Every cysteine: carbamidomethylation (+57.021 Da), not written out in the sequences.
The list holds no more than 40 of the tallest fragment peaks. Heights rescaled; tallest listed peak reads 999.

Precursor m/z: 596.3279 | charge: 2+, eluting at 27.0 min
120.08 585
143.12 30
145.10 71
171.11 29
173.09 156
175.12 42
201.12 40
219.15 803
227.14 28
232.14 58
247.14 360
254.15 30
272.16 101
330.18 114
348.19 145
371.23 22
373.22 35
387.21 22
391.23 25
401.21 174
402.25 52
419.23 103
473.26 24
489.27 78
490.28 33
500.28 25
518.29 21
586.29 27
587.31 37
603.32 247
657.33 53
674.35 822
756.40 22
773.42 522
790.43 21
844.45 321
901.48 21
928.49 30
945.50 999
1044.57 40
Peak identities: 175.12 y1+ | 232.14 y2+ | 402.25 y4+ | 489.27 y5+ | 603.32 y6+ | 674.35 y7+ | 773.42 y8+ | 387.21 y8++ | 844.45 y9+ | 945.50 y10+ | 473.26 y10++ | 1044.57 y11+ | 247.14 b2+ | 348.19 b3+ | 419.23 b4+ | 518.29 b5+ | 586.29 y6-NH3+ | 657.33 y7-NH3+ | 756.40 y8-NH3+ | 330.18 b3-H2O+ | 401.21 b4-H2O+ | 500.28 b5-H2O+ | 219.15 a2+ | 391.23 a4+ | 587.31 precursor-H2O++ | 143.12 int AV-CO | 145.10 int TA-CO | 171.11 int AV | 173.09 int TA | 201.12 int VT | 254.15 int VTA-H2O | 272.16 int VTA | 371.23 int VTAV | 120.08 immonium F
Sequences that fit: {"FVTAVANSGIGR": "99%"}
Modified residues: none
Chemical formula: C52H86N16O16
Calculated monoisotopic mass: 1190.6408 Da
Measured neutral mass: 1190.641 Da
Order taken from the database: G9-I10

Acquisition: Proteins were subjected to digestion with trypsin. Fragmentation: HCD; instrument: Orbitrap Exploris 480.